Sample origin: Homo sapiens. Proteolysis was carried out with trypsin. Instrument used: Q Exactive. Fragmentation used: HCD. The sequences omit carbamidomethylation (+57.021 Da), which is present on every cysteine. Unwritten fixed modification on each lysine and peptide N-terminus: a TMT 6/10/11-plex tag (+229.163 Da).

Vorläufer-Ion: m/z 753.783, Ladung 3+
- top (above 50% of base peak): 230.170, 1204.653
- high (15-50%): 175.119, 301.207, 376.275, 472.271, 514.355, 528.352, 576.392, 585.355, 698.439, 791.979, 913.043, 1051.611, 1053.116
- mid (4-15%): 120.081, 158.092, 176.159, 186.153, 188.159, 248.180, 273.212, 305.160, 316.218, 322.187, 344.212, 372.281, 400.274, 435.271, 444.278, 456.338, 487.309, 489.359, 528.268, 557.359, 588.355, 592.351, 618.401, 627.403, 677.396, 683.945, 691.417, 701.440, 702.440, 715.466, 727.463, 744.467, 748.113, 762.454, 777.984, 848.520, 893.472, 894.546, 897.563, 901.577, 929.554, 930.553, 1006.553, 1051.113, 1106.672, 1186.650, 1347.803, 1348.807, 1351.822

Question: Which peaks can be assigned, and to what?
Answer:
175.119 → y(1) +R
322.187 → y(2) +F
435.271 → y(3) +L
677.396 → y(5) +IE
893.472 → y(7) +SE
1006.553 → y(8) +L
1204.653 → y(10) +PT
894.546 → y(13)++ +LLK
344.212 → b(1) +N
472.271 → b(2) +Q
585.355 → b(3) +L
698.439 → b(4) +L
528.352 → b(5)++ +K
627.403 → b(7)++ +PT
683.945 → b(8)++ +L
727.463 → b(9)++ +S
791.979 → b(10)++ +E
848.520 → b(11)++ +I
913.043 → b(12)++ +E
158.092 → y(1)-NH3
305.160 → y(2)-NH3
1186.650 → y(10)-H2O
618.401 → b(7)-H2O++
316.218 → a(1)
444.278 → a(2)
557.359 → a(3)
748.113 → prec-NH3+++
528.268 → PTLSE internal
120.081 → immonium F
230.170 → cleaved tag

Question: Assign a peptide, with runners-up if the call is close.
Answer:
  NQLLKPTLSEIELFR | very strong, 99%

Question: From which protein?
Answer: U5 small nuclear ribonucleoprotein 200 kDa helicase (SNRNP200, O75643), residues 1002 to 1016.

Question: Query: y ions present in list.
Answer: y1, y2, y3, y5, y7, y8, y10 and y13.

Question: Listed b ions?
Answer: b1, b2, b3, b4, b5, b7, b8, b9, b10, b11 and b12.